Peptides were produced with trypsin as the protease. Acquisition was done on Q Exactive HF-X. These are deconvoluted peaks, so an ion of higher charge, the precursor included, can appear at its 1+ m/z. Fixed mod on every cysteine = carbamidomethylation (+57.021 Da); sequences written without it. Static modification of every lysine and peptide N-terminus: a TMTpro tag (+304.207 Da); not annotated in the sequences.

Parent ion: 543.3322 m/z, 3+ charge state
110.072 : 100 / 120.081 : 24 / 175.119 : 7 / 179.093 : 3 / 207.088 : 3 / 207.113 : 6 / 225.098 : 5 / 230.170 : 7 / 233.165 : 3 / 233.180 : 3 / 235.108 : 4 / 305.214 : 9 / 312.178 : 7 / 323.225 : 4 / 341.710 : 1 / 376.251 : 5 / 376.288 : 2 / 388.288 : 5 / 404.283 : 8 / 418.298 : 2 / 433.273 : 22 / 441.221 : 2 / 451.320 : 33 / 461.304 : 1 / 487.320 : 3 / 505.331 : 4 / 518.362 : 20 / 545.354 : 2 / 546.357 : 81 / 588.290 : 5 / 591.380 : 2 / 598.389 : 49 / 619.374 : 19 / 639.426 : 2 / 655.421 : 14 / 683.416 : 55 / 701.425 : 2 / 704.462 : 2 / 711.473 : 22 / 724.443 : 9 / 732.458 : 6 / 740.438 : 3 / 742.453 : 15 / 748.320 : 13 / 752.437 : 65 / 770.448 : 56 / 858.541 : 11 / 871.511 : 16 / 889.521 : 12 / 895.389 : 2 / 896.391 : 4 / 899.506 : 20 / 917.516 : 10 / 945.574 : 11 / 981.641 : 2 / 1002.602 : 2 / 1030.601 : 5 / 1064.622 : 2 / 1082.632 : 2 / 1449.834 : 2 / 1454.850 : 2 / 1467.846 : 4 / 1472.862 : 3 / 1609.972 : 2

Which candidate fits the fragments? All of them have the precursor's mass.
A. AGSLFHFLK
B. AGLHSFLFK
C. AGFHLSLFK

Choose B, AGLHSFLFK. A count of matched b and y ions gives 5 for A, 13 for B and 7 for C.

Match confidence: 99%
Assignments: Imm-H at 110.072, b3 at 546.357, b5-18 at 752.437, b5 at 770.448, b4 at 683.416, y2 at 598.389, y1 at 451.320, Imm-F at 120.081, b2 at 433.273, y3 at 711.473, a3 at 518.362, b6-18 at 899.506, a5 at 742.453, a4 at 655.421, a6 at 889.521, y4 at 858.541, y5 at 945.574, b6 at 917.516, whole tag at 305.214, SF-28 internal at 207.113, HS internal at 225.098, b1 at 376.251, b7 at 1030.601, SF internal at 235.108, HS-18 internal at 207.088, y6 at 1082.632, y6-18 at 1064.622, a7 at 1002.602